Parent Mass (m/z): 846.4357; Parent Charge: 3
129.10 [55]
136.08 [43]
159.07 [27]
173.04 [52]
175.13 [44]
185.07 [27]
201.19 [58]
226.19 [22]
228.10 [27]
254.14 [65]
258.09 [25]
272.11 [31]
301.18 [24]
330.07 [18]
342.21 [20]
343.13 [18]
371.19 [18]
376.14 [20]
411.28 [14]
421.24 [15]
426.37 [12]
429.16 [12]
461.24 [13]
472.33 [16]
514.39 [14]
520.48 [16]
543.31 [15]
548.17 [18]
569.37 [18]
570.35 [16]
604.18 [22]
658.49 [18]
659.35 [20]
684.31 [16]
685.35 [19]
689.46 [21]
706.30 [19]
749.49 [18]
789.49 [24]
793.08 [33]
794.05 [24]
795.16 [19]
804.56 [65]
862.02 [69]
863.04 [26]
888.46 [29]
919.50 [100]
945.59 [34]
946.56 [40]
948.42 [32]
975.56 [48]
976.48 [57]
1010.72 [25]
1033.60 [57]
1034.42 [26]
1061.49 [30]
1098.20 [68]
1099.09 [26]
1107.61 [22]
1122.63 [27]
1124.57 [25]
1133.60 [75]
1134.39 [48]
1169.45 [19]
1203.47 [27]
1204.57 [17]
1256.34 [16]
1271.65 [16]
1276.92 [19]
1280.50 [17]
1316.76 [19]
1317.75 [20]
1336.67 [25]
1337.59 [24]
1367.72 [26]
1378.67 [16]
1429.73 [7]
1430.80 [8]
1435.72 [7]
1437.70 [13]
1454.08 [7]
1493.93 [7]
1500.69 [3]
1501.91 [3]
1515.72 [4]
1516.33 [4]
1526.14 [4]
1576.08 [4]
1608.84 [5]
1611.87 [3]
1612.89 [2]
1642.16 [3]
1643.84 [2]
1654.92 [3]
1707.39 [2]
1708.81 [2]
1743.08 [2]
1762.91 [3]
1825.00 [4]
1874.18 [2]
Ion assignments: 175.13 (y1) | 201.19 (y3^2+) | 514.39 (y4) | 1336.67 (y12) | 1437.70 (y13) | 804.56 (y15^2+) | 862.02 (y16^2+) | 919.50 (y17^2+) | 976.48 (y18^2+) | 1033.60 (y19^2+) | 689.46 (y19^3+) | 1098.20 (y20^2+) | 1133.60 (y21^2+) | 159.07 (b2) | 272.11 (b3) | 472.33 (b5) | 658.49 (b14^2+) | 1762.91 (b18) | 1124.57 (y21-H2O^2+) | 254.14 (b3-H2O) | 1337.59 (y12 isotope)
Peptide call: GTIAEDLN[Deamidated]DGLTGGFKGDNFLLIR - 0.50 / GTIAEDLNDGLTGGFKGDN[Deamidated]FLLIR - 0.45

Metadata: Proteolytic enzyme: trypsin. Spectra from Orbitrap Fusion, fragmentation method HCD. Fragment masses are of low resolution, good to about 0.5 m/z.